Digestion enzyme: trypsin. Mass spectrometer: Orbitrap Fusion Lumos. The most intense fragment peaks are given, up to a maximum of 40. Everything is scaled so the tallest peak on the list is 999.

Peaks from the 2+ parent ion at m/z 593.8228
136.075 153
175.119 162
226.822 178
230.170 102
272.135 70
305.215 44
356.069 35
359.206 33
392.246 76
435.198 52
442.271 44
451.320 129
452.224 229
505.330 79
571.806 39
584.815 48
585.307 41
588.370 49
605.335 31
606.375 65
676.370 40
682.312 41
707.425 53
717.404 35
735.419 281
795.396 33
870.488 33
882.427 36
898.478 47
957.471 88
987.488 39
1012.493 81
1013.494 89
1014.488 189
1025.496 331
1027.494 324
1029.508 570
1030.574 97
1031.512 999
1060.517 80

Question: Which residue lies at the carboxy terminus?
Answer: R, arginine.

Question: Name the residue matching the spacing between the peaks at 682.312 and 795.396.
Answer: Observed difference: 113.084. Matching residue: leucine or isoleucine (L/I). Residue mass: 113.084.

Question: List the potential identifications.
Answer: (tmtpro)-SLTEYNR (firm, 99%)

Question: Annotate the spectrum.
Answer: 136.075 immonium Y | 175.119 y1 | 272.135 y2-17 | 305.215 tag ion | 392.246 b1 | 435.198 y3-17 | 452.224 y3 | 505.330 b2 | 584.815 precursor-18^2 | 585.307 precursor-17^2 | 588.370 b3-18 | 606.375 b3 | 682.312 y5 | 707.425 a4 | 717.404 b4-18 | 735.419 b4 | 795.396 y6 | 870.488 a5 | 898.478 b5

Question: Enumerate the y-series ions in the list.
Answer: y1, y3, y5 and y6.